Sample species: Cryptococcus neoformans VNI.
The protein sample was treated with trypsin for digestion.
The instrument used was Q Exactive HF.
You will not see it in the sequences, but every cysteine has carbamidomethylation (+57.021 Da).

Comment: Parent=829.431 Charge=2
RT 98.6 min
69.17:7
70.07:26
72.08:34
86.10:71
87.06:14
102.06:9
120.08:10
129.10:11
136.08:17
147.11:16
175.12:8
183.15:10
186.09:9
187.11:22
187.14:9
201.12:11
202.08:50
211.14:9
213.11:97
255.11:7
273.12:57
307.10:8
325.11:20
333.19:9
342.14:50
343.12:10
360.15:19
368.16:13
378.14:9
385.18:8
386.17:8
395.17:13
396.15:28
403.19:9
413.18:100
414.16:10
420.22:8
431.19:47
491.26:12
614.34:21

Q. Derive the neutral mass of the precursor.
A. The calculation (m/z − 1.00728) × 2 returns 1656.847 Da.

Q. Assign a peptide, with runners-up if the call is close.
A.
* SNASAPILGNIEASWK, probability 99%

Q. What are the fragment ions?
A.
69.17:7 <none>
70.07:26 <immonium P>
72.08:34 <none>
86.10:71 <immonium L/I>
87.06:14 <immonium N>
102.06:9 <immonium E>
120.08:10 <none>
129.10:11 <y1-H2O+>
136.08:17 <none>
147.11:16 <y1+>
175.12:8 <none>
183.15:10 <internal PI-CO>
186.09:9 <internal NA>
187.11:22 <none>
187.14:9 <none>
201.12:11 <none>
202.08:50 <b2+>
211.14:9 <internal PI>
213.11:97 <none>
255.11:7 <b3-H2O+>
273.12:57 <b3+>
307.10:8 <none>
325.11:20 <none>
333.19:9 <y2+>
342.14:50 <b4-H2O+>
343.12:10 <b4-NH3+>
360.15:19 <b4+>
368.16:13 <none>
378.14:9 <none>
385.18:8 <none>
386.17:8 <none>
395.17:13 <none>
396.15:28 <none>
403.19:9 <y3-NH3+>
413.18:100 <b5-H2O+>
414.16:10 <b5-NH3+>
420.22:8 <y3+>
431.19:47 <b5+>
491.26:12 <y4+>
614.34:21 <y11++>

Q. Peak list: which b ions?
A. b2, b3, b4 and b5.

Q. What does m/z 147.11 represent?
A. The identity of the m/z 147.11 peak is y1+: the last residue (K), charge 1+.